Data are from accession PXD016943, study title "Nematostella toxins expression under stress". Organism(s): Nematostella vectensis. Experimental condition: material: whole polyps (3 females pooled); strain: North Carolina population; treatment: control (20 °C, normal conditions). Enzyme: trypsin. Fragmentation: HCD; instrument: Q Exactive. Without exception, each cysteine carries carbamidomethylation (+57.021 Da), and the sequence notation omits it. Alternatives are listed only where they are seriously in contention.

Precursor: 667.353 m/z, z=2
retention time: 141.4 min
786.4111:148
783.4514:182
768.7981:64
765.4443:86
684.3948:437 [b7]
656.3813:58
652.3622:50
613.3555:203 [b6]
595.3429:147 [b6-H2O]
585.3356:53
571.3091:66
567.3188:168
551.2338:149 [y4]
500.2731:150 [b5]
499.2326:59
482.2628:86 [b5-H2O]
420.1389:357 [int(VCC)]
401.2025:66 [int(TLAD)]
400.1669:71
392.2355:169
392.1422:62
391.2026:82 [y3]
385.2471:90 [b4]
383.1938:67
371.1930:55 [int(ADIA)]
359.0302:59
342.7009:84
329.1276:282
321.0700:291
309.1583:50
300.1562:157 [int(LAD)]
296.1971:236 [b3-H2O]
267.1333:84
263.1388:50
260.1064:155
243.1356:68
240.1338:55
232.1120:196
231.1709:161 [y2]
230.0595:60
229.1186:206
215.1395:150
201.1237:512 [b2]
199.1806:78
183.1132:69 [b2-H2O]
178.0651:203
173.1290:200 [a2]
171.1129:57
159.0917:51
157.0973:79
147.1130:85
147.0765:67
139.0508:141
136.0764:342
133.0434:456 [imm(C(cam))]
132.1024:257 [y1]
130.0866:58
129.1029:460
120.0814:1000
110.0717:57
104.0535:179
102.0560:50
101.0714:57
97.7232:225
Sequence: VTLADIAVCCVL
P(correct): 99%
Alternative assignments: none in contention
Chemical formula: C57H100N14O18S2
Backbone bonds with an ion: 9 of 11
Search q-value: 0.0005
Organism: Nematostella vectensis
Cleavage: one end was not made by the enzyme
Order not shown by the fragments: V1-T2, L3-A4